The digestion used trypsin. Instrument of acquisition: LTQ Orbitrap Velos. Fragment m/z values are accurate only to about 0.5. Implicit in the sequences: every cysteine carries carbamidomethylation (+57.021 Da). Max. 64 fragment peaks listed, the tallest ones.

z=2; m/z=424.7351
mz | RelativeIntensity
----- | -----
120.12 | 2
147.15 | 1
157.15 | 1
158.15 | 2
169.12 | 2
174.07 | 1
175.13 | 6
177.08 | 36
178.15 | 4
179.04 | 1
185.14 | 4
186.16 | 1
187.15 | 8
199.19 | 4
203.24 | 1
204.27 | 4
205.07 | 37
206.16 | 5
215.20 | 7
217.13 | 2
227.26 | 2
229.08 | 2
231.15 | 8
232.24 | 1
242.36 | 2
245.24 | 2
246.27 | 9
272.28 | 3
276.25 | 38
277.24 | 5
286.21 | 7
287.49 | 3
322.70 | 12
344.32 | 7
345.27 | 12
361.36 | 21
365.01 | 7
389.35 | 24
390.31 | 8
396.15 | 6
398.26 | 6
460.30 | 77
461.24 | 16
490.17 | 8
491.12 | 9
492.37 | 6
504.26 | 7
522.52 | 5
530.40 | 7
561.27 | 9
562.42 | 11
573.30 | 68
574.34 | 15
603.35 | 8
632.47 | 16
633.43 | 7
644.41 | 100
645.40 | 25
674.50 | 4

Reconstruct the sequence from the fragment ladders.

With m/z 424.7351 and charge 2+, the precursor has a neutral mass of 847.456 Da.

y-ion series, C-terminus onward, starting at 19.018 (water plus a proton):
y1 175.13: +156.11 = R
y2 246.27: +71.14 = A
y3 345.27: +99.00 = V
y4 460.30: +115.03 = D
y5 573.30: +113.00 = L/I
y6 644.41: +71.11 = A
From the end of the y ladder to the whole peptide (MH+): 204.05 = tentatively F + G, or G + M(+15.99), order unknown

b series from the N-terminal end, starting value H+ (1.007):
b2 205.07: +204.06 = tentatively F + G, or G + M(+15.99), order unknown
b3 276.25: +71.18 = A
b4 389.35: +113.10 = L/I
b5 504.26: +114.91 = D
b6 603.35: +99.09 = V
b7 674.50: +71.15 = A
From the last b ion to the whole peptide (MH+, less water): 155.95 = R

These steps get as far as [204.06]ALDVAR, leaving the gaps open. L stands for leucine or isoleucine, which have the same mass.

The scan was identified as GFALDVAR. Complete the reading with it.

204.06 Da is GF, whose residues add up to 204.090.
Total: 847.455 Da calculated, 847.456 Da from the precursor.

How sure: near certain, 99%
Assignments: y1 175.13, y2 246.27, y3 345.27, y4 460.30, y5 573.30, y6 644.41, y6 2+ 322.70, b2 205.07, b3 276.25, b4 389.35, b5 504.26, b6 603.35, b7 674.50, y2-NH3 229.08, b2-H2O 187.15, a2 177.08, b4 13C 390.31, y4 13C 461.24, y5 13C 574.34, y6 13C 645.40